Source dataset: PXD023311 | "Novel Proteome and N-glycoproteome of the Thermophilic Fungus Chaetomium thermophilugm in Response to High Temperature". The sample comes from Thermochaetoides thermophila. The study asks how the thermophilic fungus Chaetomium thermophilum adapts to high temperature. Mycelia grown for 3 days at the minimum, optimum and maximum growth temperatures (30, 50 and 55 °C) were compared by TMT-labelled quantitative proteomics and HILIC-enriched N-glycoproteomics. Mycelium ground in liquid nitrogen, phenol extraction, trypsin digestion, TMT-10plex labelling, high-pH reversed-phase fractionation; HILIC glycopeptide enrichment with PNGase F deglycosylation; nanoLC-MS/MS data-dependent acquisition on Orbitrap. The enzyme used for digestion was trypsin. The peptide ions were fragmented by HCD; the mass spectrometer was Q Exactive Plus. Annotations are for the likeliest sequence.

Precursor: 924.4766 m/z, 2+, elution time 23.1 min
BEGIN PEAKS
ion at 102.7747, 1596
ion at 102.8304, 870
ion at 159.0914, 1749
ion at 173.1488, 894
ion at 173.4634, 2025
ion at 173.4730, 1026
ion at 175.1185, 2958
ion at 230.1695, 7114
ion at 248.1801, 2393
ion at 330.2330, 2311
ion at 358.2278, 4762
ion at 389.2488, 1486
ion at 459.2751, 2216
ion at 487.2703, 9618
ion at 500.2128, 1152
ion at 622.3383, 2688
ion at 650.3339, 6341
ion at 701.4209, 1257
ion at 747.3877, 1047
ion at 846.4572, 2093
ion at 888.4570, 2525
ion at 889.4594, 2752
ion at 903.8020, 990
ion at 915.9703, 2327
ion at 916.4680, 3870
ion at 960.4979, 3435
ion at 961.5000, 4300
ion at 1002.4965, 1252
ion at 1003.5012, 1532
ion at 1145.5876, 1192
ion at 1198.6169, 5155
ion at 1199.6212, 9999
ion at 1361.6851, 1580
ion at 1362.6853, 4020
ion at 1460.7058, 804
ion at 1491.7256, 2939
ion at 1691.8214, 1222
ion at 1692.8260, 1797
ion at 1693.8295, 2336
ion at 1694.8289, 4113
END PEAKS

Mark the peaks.
y1: 175.12
y3: 389.25
y7: 888.46
y8: 1002.50
y10: 1198.62
y11: 1361.69
b1: 358.23
b2: 487.27
b3: 650.33
b4: 747.39
b5: 846.46
b6: 960.50
a1: 330.23
a2: 459.28
a3: 622.34
precursor-17^2: 915.97
int(PSWE): 500.21
immonium W: 159.09
intact tag: 230.17
y7 iso1: 889.46
precursor-17^2 iso1: 916.47
y8 iso1: 1003.50

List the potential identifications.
{"[+229.1629]-QEYPVNPSWEITR": "confident"}